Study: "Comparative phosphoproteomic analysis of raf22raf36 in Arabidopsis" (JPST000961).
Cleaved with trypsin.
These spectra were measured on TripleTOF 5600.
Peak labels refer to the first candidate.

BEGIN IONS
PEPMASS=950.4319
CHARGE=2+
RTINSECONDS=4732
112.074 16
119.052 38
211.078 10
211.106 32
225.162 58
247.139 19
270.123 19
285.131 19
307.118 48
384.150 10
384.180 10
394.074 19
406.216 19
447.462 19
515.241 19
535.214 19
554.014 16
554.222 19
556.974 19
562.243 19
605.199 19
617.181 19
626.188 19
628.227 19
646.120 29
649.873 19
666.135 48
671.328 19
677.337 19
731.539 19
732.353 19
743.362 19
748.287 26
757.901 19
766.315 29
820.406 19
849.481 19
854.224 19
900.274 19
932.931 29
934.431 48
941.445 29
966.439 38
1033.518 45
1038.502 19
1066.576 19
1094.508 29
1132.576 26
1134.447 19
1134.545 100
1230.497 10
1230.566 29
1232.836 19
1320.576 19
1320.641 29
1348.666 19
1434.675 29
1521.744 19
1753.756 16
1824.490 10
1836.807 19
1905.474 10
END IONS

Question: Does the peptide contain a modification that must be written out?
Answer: Yes, specifically carbamidomethylation on C15.

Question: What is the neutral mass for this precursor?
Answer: Neutral mass: 1898.849 Da; formula: (m/z − 1.00728) × 2.

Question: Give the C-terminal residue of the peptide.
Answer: Residue: lysine (K).

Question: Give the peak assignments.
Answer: 406.216 [y(3) +C[Carbamidomethyl]VK], 677.337 [y(6) +AAE], 934.431 [y(8) +QE], 1033.518 [y(9) +V], 1134.545 [y(10) +T], 1320.641 [y(11) +W], 1434.675 [y(12) +N], 766.315 [b(7)], 966.439 [b(9) +TV], 1094.508 [b(10) +Q], 1753.756 [b(16)], 941.445 [precursor-H2O^2]

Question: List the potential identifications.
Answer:
* YAGSSNWTVQEAAEC[Carbamidomethyl]VK (99%)

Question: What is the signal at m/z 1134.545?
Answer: Ion: y(10). m/z: 1134.545. Corresponds to the last 10 residues (TVQEAAECVK), charge 1+.